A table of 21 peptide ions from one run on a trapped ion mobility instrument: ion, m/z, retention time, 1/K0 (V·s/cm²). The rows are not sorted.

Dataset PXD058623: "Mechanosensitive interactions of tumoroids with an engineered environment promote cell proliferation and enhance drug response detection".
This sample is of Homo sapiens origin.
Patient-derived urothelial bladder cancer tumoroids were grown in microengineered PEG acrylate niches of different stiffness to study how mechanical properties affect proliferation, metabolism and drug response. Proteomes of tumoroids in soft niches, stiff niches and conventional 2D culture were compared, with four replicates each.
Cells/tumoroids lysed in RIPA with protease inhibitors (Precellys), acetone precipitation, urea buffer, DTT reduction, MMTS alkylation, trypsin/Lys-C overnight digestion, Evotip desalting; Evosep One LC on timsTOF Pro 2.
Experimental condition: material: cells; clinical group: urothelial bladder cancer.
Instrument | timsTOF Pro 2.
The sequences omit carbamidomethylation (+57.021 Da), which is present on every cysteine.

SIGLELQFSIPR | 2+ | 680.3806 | 38.5 min | 0.950
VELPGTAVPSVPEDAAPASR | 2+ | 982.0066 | 29.2 min | 1.126
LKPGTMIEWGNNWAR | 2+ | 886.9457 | 31.3 min | 1.091
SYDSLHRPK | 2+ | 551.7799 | 6.8 min | 0.860
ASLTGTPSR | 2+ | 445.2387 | 13.7 min | 0.793
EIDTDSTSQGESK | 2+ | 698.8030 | 6.8 min | 0.924
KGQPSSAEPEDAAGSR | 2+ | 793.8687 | 6.3 min | 0.970
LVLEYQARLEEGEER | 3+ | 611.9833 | 34.8 min | 0.840
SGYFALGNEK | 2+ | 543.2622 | 22.6 min | 0.840
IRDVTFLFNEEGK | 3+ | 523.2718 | 30.8 min | 0.789
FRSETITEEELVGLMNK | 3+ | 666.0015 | 34.3 min | 0.911
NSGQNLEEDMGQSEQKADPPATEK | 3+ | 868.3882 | 15.0 min | 0.932
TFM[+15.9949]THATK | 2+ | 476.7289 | 5.5 min | 0.790
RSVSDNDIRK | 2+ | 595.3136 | 5.5 min | 0.874
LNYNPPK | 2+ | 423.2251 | 10.3 min | 0.758
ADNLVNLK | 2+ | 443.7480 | 17.9 min | 0.776
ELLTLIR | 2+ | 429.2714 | 32.2 min | 0.775
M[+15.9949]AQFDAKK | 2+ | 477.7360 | 5.9 min | 0.779
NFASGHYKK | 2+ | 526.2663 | 5.9 min | 0.846
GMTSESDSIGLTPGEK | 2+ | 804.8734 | 19.9 min | 0.988
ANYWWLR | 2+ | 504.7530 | 34.0 min | 0.813